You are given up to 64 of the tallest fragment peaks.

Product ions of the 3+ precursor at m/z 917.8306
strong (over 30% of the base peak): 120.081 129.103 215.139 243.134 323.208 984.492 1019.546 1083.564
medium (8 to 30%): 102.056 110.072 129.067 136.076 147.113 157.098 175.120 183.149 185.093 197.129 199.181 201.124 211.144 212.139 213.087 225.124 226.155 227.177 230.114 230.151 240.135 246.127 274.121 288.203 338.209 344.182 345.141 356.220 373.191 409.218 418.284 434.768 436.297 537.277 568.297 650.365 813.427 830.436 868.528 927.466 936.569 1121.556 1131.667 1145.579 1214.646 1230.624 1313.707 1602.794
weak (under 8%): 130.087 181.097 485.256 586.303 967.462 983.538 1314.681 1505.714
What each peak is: 175.120 is y1+; 409.218 is y3+; 537.277 is y4+; 650.365 is y5+; 813.427 is y6+; 927.466 is y7+; 984.492 is y8+; 1083.564 is y9+; 1230.624 is y10+; 1505.714 is y13+; 1602.794 is y14+; 1019.546 is y18++; 243.134 is b2+; 356.220 is b3+; 485.256 is b4+; 586.303 is b5+; 967.462 is y8-NH3+; 225.124 is b2-H2O+; 338.209 is b3-H2O+; 568.297 is b5-H2O+; 1131.667 is b10-H2O+; 102.056 is a1+; 215.139 is a2+; 129.103 is internal VG-CO; 157.098 is internal VG; 183.149 is internal LP-CO; 185.093 is internal PS; 199.181 is internal IL-CO; 211.144 is internal LP; 212.139 is internal TK-H2O; 226.155 is internal KP; 227.177 is internal IL; 230.151 is internal TK; 323.208 is internal KPP; 344.182 is internal LET; 120.081 is F immonium; 136.076 is Y immonium
Best candidate: EILETKPPKLPSSTFVGNYLQSFR - very high, 99%
Precursor mass error: +2.1 ppm
Order taken from the database: E1-I2, P7-L10, S12-T14, S22-F23

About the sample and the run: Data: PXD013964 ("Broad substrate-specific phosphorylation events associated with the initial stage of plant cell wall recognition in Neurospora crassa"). Biological source: Neurospora crassa. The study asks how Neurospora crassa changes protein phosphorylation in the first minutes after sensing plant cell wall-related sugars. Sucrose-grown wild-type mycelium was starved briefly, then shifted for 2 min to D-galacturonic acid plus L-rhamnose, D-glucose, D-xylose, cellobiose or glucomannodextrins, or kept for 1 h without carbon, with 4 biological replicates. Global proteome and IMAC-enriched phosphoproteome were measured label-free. Digested with trypsin. Spectrometer: Q Exactive.